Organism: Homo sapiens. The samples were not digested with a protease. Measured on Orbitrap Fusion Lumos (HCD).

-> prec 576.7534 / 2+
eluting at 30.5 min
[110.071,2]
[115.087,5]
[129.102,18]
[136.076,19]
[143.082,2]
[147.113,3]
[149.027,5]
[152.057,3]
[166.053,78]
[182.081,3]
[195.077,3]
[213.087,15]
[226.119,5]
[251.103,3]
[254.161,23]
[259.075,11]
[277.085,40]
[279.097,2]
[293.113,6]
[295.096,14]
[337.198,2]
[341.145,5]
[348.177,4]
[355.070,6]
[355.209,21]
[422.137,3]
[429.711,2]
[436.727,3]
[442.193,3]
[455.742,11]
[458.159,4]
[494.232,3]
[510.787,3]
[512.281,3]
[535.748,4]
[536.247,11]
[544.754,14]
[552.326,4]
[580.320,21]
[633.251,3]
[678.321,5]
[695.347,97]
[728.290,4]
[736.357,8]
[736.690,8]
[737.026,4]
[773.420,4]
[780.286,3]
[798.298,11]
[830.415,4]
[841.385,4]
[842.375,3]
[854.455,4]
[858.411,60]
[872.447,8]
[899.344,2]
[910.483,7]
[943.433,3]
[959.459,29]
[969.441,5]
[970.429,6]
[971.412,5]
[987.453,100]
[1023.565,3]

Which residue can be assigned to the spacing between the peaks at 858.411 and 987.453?
Spacing 129.042 -> glutamate (E), residue mass 129.043.

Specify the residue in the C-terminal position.
The residue is methionine (M).

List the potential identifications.
RPTPQDYEM(ox) (99%)

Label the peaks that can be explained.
{"136.076": "Imm-Y", "166.053": "y1", "226.119": "internal-PQ", "251.103": "internal-DY-28", "254.161": "b2", "277.085": "y2-18", "279.097": "internal-DY", "293.113": "internal-YE", "295.096": "y2", "337.198": "b3-18", "341.145": "internal-PQD", "348.177": "b6^2", "355.209": "b3", "429.711": "b7^2", "442.193": "internal-TPQD", "458.159": "y3", "494.232": "b8^2", "544.754": "p-64^2", "552.326": "a5", "580.320": "b5", "633.251": "internal-PQDYE", "678.321": "b6-17", "695.347": "b6", "780.286": "y6-18", "798.298": "y6", "830.415": "a7", "841.385": "b7-17", "858.411": "b7", "899.344": "y7", "959.459": "a8", "969.441": "b8-18", "970.429": "b8-17", "987.453": "b8"}

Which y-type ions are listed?
y1, y2, y3, y6 and y7.

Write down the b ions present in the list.
b2, b3, b5, b6, b7 and b8.

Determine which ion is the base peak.
The annotation at m/z 987.453 is b8, which stands for the first 8 residues (RPTPQDYE), charge 1+.